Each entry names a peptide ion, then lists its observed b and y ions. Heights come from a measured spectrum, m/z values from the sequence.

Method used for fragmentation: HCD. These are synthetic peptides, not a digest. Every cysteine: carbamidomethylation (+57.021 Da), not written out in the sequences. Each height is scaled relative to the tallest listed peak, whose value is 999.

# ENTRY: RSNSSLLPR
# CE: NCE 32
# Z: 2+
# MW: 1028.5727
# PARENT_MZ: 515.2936
|mz|Abundance|Ion|
|---:|---:|---:|
|758.4155|999|b_7|
|873.4789|669|y_8|
|645.3315|529|b_6|
|175.1190|460|y_1|
|272.1717|270|y_2|
|532.2474|200|b_5|
|786.4468|190|y_7|
|855.4683|190|b_8|
|672.4039|140|y_6|
|585.3719|100|y_5|
|385.2558|80|y_3|
|498.3398|60|y_4|
|358.1833|40|b_3|
|244.1404|30|b_2|
|445.2154|30|b_4|

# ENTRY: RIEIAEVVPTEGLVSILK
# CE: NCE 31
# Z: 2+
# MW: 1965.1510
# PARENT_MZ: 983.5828
|mz|Abundance|Ion|
|---:|---:|---:|
|910.5356|999|b_8|
|260.1969|281|y_2|
|460.3130|239|y_4|
|1056.6299|183|y_10|
|1294.7002|183|b_12|
|647.8537|169|b_12(2+)|
|811.4672|169|b_7|
|147.1128|155|y_1|
|704.3958|113|b_13(2+)|
|1407.7842|113|b_13|
|1237.6787|98|b_11|
|373.2809|84|y_3|
|712.3988|84|b_6|
|1506.8527|84|b_14|
|1593.8846|84|b_15|
|1706.9688|84|b_16|
|559.3813|70|y_5|
|399.2350|56|b_3|
|797.4460|56|b_15(2+)|
|729.4869|42|y_7|
|1108.6361|42|b_10|
|512.3191|28|b_4|
|583.3562|28|b_5|
|753.9299|28|b_14(2+)|
|1155.6984|28|y_11|
|1820.0527|28|b_17|
|619.3430|14|b_11(2+)|

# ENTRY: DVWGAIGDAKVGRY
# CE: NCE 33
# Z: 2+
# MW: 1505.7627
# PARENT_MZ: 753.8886
|mz|Abundance|Ion|
|---:|---:|---:|
|865.4526|999|y_8|
|458.2034|849|b_4|
|646.8409|639|y_12(2+)|
|693.4042|619|y_6|
|529.2405|500|b_5|
|1106.5953|470|y_11|
|978.5367|440|y_9|
|553.8013|430|y_11(2+)|
|395.2037|420|y_3|
|494.2722|300|y_4|
|215.1026|280|b_2|
|489.7720|280|y_9(2+)|
|525.2905|200|y_10(2+)|
|401.1819|190|b_3|
|1049.5739|190|y_10|
|433.2299|160|y_8(2+)|
|808.4312|160|y_7|
|622.3671|140|y_5|
|338.1823|40|y_2|
|642.3246|40|b_6|
|696.3751|30|y_13(2+)|
|182.0812|20|y_1|
|404.7192|20|y_7(2+)|
|663.3517|20|b_13(2+)|
|699.3461|10|b_7|
|1112.5735|10|b_11|

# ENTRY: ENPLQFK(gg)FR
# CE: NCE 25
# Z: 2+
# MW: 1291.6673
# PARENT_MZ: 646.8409
|mz|Abundance|Ion|
|---:|---:|---:|
|525.2982|999|y_7(2+)|
|839.4523|320|y_5|
|711.3937|300|y_4|
|1049.5891|260|y_7|
|244.0928|110|b_2|
|564.3253|100|y_3|
|322.1874|70|y_2|
|952.5363|60|y_6|
|454.2296|40|b_4|
|582.3196|40|y_8(2+)|
|175.1190|30|y_1|
|341.1456|30|b_3|
|420.2298|10|y_5(2+)|
|729.3566|10|b_6|

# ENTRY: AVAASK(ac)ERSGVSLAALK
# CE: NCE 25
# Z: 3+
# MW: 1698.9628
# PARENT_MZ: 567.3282
|mz|Abundance|Ion|
|---:|---:|---:|
|765.4359|999|y_15(2+)|
|729.9174|230|y_14(2+)|
|694.3988|190|y_13(2+)|
|171.1128|130|b_2|
|242.1499|50|b_3|
|650.8828|30|y_12(2+)|
|565.8300|20|y_11(2+)|
|313.1870|10|b_4|
|814.9702|10|y_16(2+)|

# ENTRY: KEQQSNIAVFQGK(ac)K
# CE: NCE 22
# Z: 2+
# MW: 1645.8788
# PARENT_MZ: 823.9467
|mz|Abundance|Ion|
|---:|---:|---:|
|649.3668|999|y_5|
|819.4723|599|y_7|
|1133.6313|579|y_10|
|998.5266|549|b_9|
|1261.6899|460|y_11|
|502.2984|410|y_4|
|1145.5950|370|b_10|
|748.4352|230|y_6|
|759.8992|220|y_13(2+)|
|374.2398|210|y_3|
|932.5564|210|y_8|
|1046.5994|210|y_9|
|1273.6536|210|b_11|
|695.3779|200|y_12(2+)|
|750.8939|190|b_13(2+)|
|828.4210|180|b_7|
|899.4581|170|b_8|
|147.1128|130|y_1|
|1518.7911|130|y_13|

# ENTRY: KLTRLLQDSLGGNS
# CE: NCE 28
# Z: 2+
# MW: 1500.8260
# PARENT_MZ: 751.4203
|mz|Abundance|Ion|
|---:|---:|---:|
|698.8990|999|b_13(2+)|
|968.5887|649|b_8|
|584.8561|519|b_10(2+)|
|528.3140|509|b_9(2+)|
|725.5032|490|b_6|
|853.5618|480|b_7|
|1168.7048|450|b_10|
|641.8775|430|b_12(2+)|
|613.3668|400|b_11(2+)|
|1055.6207|400|b_9|
|220.0928|310|y_2|
|334.1357|300|y_4|
|1282.7478|230|b_12|
|1225.7263|190|b_11|
|447.2198|170|y_5|
|534.2518|170|y_6|
|1260.6543|150|y_12|
|484.7980|140|b_8(2+)|
|612.4191|140|b_5|
|499.3351|130|b_4|
|777.3373|120|y_8|
|242.1863|70|b_2|
|277.1143|70|y_3|
|649.2787|60|y_7|
|1373.7383|50|y_13|
|427.2845|40|b_7(2+)|

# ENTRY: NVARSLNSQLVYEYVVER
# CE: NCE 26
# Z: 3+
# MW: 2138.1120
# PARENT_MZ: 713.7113
|mz|Abundance|Ion|
|---:|---:|---:|
|957.4677|999|y_7|
|542.2989|460|b_10(2+)|
|1056.5360|410|y_8|
|665.3617|370|y_5|
|794.4043|360|y_6|
|970.5065|360|b_9|
|485.7569|290|b_9(2+)|
|1083.5906|250|b_10|
|403.2299|150|y_3|
|963.5076|150|y_16(2+)|
|1182.6589|150|b_11|
|214.1186|130|b_2|
|1169.6201|130|y_9|
|502.2984|120|y_4|
|591.8331|120|b_11(2+)|
|755.4158|100|b_7|
|304.1616|80|y_2|
|479.2375|80|y_7(2+)|
|641.3729|60|b_6|
|842.4479|60|b_8|
|421.7276|50|b_8(2+)|
|737.8860|50|b_13(2+)|
|175.1190|40|y_1|
|673.3647|40|b_12(2+)|
|378.2116|20|b_7(2+)|
|441.2568|20|b_4|
|819.4177|20|b_14(2+)|

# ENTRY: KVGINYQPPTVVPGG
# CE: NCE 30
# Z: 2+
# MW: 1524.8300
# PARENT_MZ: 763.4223
|mz|Abundance|Ion|
|---:|---:|---:|
|230.1135|999|y_3|
|1296.7311|320|b_12|
|803.4410|230|b_7|
|1197.6626|130|b_11|
|329.1819|70|y_4|
|723.4036|60|y_8|
|675.3824|30|b_6|
|900.4938|30|b_8|
|1098.5942|30|b_10|
|398.2762|20|b_4|
|549.8007|20|b_10(2+)|
|599.3350|20|b_11(2+)|
|450.7505|10|b_8(2+)|
|648.8691|10|b_12(2+)|

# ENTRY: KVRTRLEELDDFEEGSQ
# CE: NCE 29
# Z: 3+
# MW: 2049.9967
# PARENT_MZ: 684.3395
|mz|Abundance|Ion|
|---:|---:|---:|
|816.4230|999|b_13(2+)|
|147.0764|989|y_1|
|678.3675|919|b_11(2+)|
|909.4550|789|b_15(2+)|
|880.9443|759|b_14(2+)|
|234.1084|410|y_2|
|751.9017|380|b_12(2+)|
|952.9711|320|b_16(2+)|
|620.8541|250|b_10(2+)|
|291.1299|110|y_3|
|420.1725|40|y_4|
|506.7986|40|b_8(2+)|
|563.3406|30|b_9(2+)|

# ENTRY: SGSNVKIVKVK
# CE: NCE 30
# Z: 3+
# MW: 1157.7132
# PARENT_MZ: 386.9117
|mz|Abundance|Ion|
|---:|---:|---:|
|536.3478|999|y_10(2+)|
|507.8371|490|y_9(2+)|
|586.4286|420|y_5|
|145.0608|390|b_2|
|147.1128|370|y_1|
|714.5236|370|y_6|
|246.1812|300|y_2|
|473.3446|290|y_4|
|374.2762|180|y_3|
|464.3211|160|y_8(2+)|
|357.7654|80|y_6(2+)|
|407.2997|80|y_7(2+)|
|813.5920|80|y_7|
|445.2041|70|b_5|
|346.1357|60|b_4|
|232.0928|50|b_3|
|686.3832|50|b_7|

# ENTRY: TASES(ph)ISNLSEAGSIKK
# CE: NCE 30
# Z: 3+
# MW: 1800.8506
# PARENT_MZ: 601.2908
|mz|Abundance|Ion|
|---:|---:|---:|
|819.4570|999|y_8|
|173.0921|859|b_2|
|815.3902|729|y_15(2+)|
|603.3824|559|y_6|
|732.4250|440|y_7|
|532.3453|340|y_5|
|567.3117|260|y_11(2+)|
|1133.6161|240|y_11|
|850.9088|180|y_16(2+)|
|707.3529|160|y_13(2+)|
|870.3241|160|b_8|
|932.5411|150|y_9|
|147.1128|140|y_1|
|1046.5841|130|y_10|
|302.1949|110|y_6(2+)|
|275.2078|100|y_2|
|623.8537|100|y_12(2+)|
|410.2322|90|y_8(2+)|
|475.3239|80|y_4|

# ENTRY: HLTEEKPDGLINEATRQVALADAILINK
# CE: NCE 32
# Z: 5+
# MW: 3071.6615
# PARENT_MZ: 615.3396
|mz|Abundance|Ion|
|---:|---:|---:|
|701.6992|999|b_19(3+)|
|487.3239|799|y_4|
|644.9973|569|b_17(3+)|
|678.0201|519|b_18(3+)|
|261.1557|470|y_2|
|801.4152|410|b_22(3+)|
|374.2398|400|y_3|
|251.1503|380|b_2|
|786.4720|380|y_7|
|600.4079|370|y_5|
|739.3939|340|b_20(3+)|
|1052.0450|310|b_19(2+)|
|617.3273|210|b_11(2+)|
|671.4450|200|y_6|
|147.1128|190|y_1|
|857.5091|190|y_8|
|560.7853|180|b_10(2+)|
|674.3488|140|b_12(2+)|
|738.8701|110|b_13(2+)|
|610.2831|100|b_5|
|475.7325|90|b_8(2+)|
|738.3781|90|b_6|
|244.1656|70|y_4(2+)|
|300.7076|70|y_5(2+)|
|602.3111|70|b_16(3+)|
|774.3887|60|b_14(2+)|
|966.9923|60|b_17(2+)|
|763.0729|50|b_21(3+)|
|1237.1377|50|b_23(2+)|
|950.4578|40|b_8|
|970.5931|40|y_9|
|1201.6191|40|b_22(2+)|
|352.1979|30|b_3|
|825.0942|30|b_23(3+)|